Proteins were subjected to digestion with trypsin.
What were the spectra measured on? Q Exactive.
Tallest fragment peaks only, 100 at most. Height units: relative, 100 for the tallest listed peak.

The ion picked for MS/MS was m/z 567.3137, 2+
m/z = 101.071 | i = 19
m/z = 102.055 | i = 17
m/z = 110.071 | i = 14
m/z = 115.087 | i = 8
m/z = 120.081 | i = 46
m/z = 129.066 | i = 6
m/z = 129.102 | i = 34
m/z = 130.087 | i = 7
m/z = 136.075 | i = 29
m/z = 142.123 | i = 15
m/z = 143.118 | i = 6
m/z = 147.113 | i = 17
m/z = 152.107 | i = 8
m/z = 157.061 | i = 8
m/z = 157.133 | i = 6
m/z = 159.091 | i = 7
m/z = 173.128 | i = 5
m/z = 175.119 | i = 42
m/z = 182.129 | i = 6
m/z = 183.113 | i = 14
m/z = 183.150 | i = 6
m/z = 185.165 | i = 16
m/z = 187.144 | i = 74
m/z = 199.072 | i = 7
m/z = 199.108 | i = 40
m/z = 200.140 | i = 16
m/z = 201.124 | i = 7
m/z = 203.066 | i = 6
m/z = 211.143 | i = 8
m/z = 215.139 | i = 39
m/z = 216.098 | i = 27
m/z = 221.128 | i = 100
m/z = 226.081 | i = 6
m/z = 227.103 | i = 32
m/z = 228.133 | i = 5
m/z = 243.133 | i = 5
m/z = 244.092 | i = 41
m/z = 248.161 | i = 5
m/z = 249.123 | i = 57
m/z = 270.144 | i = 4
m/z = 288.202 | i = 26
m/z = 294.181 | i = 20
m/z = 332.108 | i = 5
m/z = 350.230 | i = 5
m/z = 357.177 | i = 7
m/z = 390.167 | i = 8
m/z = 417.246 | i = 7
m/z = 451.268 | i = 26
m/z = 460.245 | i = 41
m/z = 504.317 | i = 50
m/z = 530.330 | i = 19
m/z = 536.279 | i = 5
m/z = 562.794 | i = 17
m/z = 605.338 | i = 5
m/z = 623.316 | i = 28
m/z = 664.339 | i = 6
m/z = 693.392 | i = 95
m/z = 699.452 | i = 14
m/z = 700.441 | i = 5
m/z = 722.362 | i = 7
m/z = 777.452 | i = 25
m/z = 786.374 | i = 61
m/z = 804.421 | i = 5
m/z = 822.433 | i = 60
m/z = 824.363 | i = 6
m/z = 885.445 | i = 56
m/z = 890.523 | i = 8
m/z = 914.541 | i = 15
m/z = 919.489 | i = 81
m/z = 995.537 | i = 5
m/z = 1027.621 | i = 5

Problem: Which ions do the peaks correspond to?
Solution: 175.119: y1 +R, 288.202: y2 +L, 417.246: y3 +E, 530.330: y4 +L, 693.392: y5 +Y, 822.433: y6 +E, 919.489: y7 +P, 460.245: y7²⁺, 215.139: b2 +LT, 804.421: y6-H2O, 294.181: b3-H2O, 187.144: a2, 390.167: internal PEY, 102.055: imm. E, 136.075: imm. Y

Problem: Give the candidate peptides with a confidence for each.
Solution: LTPEYLELR
Confidence in the match: confident, 99%

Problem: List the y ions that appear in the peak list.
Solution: y1, y2, y3, y4, y5, y6 and y7.